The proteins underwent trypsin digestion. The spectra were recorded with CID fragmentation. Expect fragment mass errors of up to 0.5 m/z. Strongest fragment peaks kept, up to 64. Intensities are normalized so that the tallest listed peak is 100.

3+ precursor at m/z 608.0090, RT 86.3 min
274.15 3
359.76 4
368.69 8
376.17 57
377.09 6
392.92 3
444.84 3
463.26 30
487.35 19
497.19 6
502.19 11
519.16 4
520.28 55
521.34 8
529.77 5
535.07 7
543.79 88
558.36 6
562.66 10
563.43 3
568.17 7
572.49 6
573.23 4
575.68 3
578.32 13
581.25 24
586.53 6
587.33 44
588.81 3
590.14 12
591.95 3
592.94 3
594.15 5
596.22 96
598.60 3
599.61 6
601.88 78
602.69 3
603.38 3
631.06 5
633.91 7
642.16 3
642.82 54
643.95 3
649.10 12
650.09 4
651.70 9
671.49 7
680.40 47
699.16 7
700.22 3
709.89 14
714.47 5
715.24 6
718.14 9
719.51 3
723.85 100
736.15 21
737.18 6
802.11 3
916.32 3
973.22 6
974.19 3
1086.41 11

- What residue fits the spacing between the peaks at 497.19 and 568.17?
  Measured gap 70.98 versus residue mass 71.04: a match to alanine (A).

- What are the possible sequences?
  [+229.1629]-PAVASFNGLSEGSK[+229.1629]
Estimated confidence: secure, 99%

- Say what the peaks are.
  y1 at 376.17 | y1 iso1 at 377.09 | y2 at 463.26 | b8²⁺ at 487.35 | b3 at 497.19 | y3 at 520.28 | y3 iso1 at 521.34 | b9²⁺ at 543.79 | b4 at 568.17 | b10-H2O²⁺ at 578.32 | b10²⁺ at 587.33 | parent-H2O³⁺ at 601.88 | b11-H2O²⁺ at 642.82 | y4 at 649.10 | y4 iso1 at 650.09 | b11²⁺ at 651.70 | b12²⁺ at 680.40 | y5-H2O at 718.14 | b13²⁺ at 723.85 | y5 at 736.15 | y5 iso1 at 737.18 | b7 at 916.32 | b9 at 1086.41

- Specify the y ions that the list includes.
  y1, y2, y3, y4 and y5.

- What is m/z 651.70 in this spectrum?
  The peak at m/z 651.70 is the ion b11²⁺, which here means the first 11 residues (PAVASFNGLSE), charge 2+.

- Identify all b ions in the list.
  b3, b4, b7, b8, b9, b10, b11, b12 and b13.